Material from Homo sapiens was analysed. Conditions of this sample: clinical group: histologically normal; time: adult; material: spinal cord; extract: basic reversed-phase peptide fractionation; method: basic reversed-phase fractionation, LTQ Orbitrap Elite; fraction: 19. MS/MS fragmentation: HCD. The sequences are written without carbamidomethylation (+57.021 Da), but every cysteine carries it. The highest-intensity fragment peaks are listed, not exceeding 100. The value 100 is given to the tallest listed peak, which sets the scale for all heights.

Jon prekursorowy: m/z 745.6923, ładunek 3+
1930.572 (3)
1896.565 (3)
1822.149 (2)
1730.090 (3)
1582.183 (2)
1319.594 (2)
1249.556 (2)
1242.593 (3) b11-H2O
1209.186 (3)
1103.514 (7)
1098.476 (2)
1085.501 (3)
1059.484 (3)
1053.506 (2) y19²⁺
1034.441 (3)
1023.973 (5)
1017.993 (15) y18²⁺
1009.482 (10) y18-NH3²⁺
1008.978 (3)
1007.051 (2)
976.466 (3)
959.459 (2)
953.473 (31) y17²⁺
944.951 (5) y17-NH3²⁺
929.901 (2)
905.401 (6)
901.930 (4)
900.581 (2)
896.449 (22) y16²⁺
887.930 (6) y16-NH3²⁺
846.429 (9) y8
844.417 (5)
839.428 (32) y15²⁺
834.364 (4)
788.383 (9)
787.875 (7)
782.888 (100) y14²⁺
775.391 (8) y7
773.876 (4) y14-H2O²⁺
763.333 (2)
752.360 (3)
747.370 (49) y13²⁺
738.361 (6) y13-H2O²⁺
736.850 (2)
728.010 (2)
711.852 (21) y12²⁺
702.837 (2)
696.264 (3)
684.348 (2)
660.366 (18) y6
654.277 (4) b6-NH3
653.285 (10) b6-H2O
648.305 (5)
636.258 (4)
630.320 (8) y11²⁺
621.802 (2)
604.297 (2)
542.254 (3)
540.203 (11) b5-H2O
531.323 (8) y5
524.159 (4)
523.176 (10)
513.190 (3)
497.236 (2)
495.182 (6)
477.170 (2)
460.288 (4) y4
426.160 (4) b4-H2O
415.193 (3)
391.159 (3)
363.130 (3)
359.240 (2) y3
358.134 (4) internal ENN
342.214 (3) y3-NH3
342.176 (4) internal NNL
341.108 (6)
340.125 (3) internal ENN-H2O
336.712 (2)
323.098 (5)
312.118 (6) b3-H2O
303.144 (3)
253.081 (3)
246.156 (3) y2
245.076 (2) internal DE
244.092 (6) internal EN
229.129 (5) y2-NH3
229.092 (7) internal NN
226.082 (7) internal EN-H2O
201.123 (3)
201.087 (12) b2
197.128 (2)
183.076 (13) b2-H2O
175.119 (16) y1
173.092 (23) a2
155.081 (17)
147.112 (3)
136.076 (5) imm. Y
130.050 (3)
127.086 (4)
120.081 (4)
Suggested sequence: EAENNLAAYRQEADEATLAR (99%)
Mods: none; Chemical formula: C92H147N29O36; Calculated mass: 2234.0564 Da; Mass error: -0.6 ppm; Cleavages seen: 17 of 19; Order not fixed by the main ion series: R10-E12